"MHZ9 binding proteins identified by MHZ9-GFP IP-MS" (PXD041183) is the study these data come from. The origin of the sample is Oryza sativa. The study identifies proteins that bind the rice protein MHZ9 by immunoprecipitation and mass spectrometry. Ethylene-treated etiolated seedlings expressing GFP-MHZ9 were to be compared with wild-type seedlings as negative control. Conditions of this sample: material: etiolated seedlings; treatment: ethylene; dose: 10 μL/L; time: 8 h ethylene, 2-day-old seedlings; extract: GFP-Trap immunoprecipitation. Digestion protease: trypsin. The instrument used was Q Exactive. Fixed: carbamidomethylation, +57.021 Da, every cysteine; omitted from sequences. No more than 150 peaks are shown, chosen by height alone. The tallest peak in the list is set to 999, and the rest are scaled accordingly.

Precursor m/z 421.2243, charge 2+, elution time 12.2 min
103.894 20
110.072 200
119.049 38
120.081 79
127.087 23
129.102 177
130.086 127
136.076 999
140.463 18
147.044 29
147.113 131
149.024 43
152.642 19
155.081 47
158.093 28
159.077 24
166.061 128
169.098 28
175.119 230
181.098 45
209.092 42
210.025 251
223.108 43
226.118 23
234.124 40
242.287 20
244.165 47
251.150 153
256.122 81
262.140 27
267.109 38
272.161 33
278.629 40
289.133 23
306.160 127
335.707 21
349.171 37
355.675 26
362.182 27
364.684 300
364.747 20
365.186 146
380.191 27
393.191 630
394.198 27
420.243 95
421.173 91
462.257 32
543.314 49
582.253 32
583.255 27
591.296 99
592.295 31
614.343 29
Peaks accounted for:
y1 147.113
y2 262.140
y3 349.171
y4 462.257
y5 591.296
y6^2 364.684
b2 251.150
b3 380.191
y1-H2O 129.102
y1-NH3 130.086
y6-H2O^2 355.675
b3-H2O 362.182
imm H 110.072
y6^2 iso1 365.186
y5 iso1 592.295
Interpretation: IHELSDK
Match confidence: 0.99
Lower-ranked matches: n/a
Theoretical neutral mass: 840.4341 Da | Mass error: -0.1 ppm | Matched intensity: 30% | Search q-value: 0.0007 | Observed mass: 840.434 Da